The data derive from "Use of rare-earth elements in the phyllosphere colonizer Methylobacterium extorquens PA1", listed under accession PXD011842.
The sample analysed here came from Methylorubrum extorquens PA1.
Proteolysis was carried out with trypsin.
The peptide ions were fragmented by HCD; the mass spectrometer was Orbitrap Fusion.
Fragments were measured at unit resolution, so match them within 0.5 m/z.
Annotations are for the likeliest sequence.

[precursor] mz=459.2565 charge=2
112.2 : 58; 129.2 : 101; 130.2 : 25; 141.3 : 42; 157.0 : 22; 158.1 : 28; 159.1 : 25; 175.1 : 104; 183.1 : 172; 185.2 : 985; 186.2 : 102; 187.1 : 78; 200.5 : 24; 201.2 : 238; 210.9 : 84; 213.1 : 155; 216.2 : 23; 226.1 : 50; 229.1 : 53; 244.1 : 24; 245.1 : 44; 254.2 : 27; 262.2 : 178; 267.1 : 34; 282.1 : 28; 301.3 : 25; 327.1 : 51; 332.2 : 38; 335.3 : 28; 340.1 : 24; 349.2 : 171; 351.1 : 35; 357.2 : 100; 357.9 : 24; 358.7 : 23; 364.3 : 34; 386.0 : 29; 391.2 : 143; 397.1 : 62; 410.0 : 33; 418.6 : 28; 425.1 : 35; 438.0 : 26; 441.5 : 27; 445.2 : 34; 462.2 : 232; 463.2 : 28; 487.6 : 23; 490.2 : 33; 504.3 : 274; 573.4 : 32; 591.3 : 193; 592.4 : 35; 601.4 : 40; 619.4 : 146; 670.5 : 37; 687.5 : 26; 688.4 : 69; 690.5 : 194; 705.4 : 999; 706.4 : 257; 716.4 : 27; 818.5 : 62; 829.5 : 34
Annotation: 158.1 y1-17 | 175.1 y1 | 185.2 a2 | 213.1 b2 | 244.1 y2-18 | 245.1 y2-17 | 262.2 y2 | 327.1 b3 | 332.2 y3-17 | 349.2 y3 | 445.2 y4-17 | 462.2 y4 | 463.2 y4 iso1 | 573.4 y5-18 | 591.3 y5 | 592.4 y5 iso1 | 688.4 y6-17 | 705.4 y6 | 706.4 y6 iso1 | 818.5 y7
Best hit: VINELSSR
Match confidence: 0.99
Formula: C38H68N12O14
Error: +0.7 ppm
Matched intensity: 58%
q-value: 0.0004
Source protein: Chaperone protein HtpG (htpG, A9W1H7)
Species: Methylorubrum extorquens
Measured neutral mass: 916.498 Da